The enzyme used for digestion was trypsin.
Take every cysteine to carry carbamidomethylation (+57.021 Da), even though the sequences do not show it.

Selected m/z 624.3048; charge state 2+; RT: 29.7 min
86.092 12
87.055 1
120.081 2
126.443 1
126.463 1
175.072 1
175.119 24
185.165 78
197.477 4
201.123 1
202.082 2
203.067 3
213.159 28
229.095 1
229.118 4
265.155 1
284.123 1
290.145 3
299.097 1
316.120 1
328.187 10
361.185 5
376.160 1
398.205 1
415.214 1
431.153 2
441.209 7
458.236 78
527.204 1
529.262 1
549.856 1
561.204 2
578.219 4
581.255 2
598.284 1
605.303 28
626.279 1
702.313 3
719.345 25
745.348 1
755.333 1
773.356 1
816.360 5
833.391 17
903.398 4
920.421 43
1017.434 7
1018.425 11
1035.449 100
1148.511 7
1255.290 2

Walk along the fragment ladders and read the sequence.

Converting the precursor at m/z 624.3048 (2+) to neutral mass gives 1246.595 Da.

y ions: C-terminus first, starting mass water plus a proton (19.018):
y1 175.119: +156.101 = R
y2 290.145: +115.026 = D
y3 361.185: +71.040 = A
y4 458.236: +97.051 = P
y5 605.303: +147.067 = F
y6 719.345: +114.042 = N
y7 833.391: +114.046 = N
y8 920.421: +87.030 = S
y9 1035.449: +115.028 = D
Beyond the last y ion, up to the whole peptide (MH+): 212.15 = perhaps L/I + V (order unknown)

We read the b series from the N-terminus, starting from a proton (1.007):
b2 213.159: +212.152 = perhaps L/I + V (order unknown)
b3 328.187: +115.028 = D
b4 415.214: +87.027 = S
b5 529.262: +114.048 = N

Reading, N- to C-terminus: [212.152]DSNNFPADR (unresolved stretches are given as masses).

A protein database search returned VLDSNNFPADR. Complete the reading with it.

- VL: calculated 212.152, observed 212.152
Whole peptide: calculated 1246.594 Da, measured 1246.595.

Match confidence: very high, 99%
Fragment matches: 175.119 (y1); 290.145 (y2); 361.185 (y3); 458.236 (y4); 605.303 (y5); 719.345 (y6); 833.391 (y7); 920.421 (y8); 1035.449 (y9); 213.159 (b2); 328.187 (b3); 415.214 (b4); 529.262 (b5); 441.209 (y4-NH3); 702.313 (y6-NH3); 816.360 (y7-NH3); 903.398 (y8-NH3); 1017.434 (y9-H2O); 1018.425 (y9-NH3); 626.279 (b6-NH3); 773.356 (b7-NH3); 185.165 (a2); 175.072 (internal DS-CO); 201.123 (internal LD-CO); 202.082 (internal SN); 203.067 (internal DS); 229.095 (internal NN); 229.118 (internal LD); 284.123 (internal PAD); 376.160 (internal NNF); 431.153 (internal DSNN); 87.055 (immonium N); 120.081 (immonium F)